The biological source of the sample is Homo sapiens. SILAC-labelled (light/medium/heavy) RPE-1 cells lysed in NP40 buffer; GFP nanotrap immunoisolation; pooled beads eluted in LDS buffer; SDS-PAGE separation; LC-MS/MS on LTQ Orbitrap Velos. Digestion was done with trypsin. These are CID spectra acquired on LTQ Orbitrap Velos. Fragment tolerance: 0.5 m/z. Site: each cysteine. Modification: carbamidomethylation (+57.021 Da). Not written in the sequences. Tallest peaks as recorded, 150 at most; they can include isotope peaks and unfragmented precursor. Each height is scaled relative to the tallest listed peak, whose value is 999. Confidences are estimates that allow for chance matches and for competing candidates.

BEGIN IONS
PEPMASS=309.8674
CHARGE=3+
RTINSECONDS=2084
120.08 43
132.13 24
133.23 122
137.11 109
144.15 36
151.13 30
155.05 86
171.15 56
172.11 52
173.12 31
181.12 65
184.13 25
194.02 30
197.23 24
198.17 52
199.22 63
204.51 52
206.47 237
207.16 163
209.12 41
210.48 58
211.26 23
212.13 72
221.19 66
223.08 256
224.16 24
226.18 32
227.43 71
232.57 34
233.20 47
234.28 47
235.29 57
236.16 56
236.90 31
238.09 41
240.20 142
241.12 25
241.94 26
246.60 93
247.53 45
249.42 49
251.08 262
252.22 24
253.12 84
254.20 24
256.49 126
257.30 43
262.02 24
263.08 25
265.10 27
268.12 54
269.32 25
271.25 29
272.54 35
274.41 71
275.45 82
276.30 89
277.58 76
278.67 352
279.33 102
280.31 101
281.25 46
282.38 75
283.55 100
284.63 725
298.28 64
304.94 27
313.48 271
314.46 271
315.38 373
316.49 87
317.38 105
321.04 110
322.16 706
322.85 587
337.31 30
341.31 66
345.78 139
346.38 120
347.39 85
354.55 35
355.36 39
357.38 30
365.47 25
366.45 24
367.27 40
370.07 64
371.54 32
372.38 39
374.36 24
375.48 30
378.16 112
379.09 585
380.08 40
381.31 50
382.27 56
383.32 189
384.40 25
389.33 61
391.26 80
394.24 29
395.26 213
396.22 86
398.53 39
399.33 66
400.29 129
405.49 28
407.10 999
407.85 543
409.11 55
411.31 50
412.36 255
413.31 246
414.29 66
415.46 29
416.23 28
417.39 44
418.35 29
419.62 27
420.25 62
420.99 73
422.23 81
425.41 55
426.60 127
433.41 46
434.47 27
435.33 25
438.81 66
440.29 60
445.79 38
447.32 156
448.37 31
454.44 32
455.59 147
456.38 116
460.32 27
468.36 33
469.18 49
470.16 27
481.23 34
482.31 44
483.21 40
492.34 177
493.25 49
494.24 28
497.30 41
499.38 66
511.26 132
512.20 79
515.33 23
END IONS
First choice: NGIK[+4.0251]VNFK[+4.0251], confident
Molecular formula: C42H62[2H]8N12O11 | Intensity explained: 19% | Bonds covered: 5 of 7 | Organism: Aequorea victoria | Precursor neutral mass: 926.580 Da
What each peak is: 412.36: y3 +NFK[+4.0251]; 511.26: y4 +V; 256.49: y4^2; 322.16: y5^2 +K[+4.0251]; 379.09: y6^2 +I; 407.10: y7^2 +G